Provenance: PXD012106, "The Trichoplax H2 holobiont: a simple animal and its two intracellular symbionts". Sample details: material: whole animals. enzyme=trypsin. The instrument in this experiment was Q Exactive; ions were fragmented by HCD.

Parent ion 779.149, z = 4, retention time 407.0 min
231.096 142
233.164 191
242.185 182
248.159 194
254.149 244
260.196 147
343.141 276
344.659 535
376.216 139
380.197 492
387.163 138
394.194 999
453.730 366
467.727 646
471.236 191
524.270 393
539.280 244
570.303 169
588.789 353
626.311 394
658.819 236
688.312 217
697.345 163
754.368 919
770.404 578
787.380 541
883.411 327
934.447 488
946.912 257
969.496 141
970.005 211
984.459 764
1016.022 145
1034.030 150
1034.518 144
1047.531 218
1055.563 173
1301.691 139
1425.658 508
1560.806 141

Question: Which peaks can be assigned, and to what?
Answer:
mz,ion
231.10,internal TE
242.19,internal LK
248.16,y2
343.14,internal PNM
344.66,b6++
376.22,y3
394.19,b7++
467.73,b8++
471.24,internal KPNM
524.27,b9++
539.28,y4
588.79,b10++
626.31,y5
658.82,b12-H2O++
688.31,b6
697.35,y6
754.37,y7
787.38,b7
883.41,y8
934.45,b8
969.50,y18++
970.01,y18++ iso1
984.46,y9
1016.02,b18++
1047.53,b9
1425.66,y13
1560.81,b14

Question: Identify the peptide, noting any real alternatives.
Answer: ALHDHNVFLEGTLLKPNMVTEGASYQTK, 0.99

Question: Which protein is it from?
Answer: Fructose-bisphosphate aldolase (TRIADDRAFT_38271, B3S803, Trichoplax adhaerens), residues 213 to 240.

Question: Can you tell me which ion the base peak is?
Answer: The peak at m/z 394.194 belongs to b7++, i.e. the first 7 residues (ALHDHNV), charge 2+.

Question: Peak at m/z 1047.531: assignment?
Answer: The ion at m/z 1047.531 is b9, corresponding to the first 9 residues (ALHDHNVFL), charge 1+.

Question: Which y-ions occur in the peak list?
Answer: y2, y3, y4, y5, y6, y7, y8, y9, y13 and y18.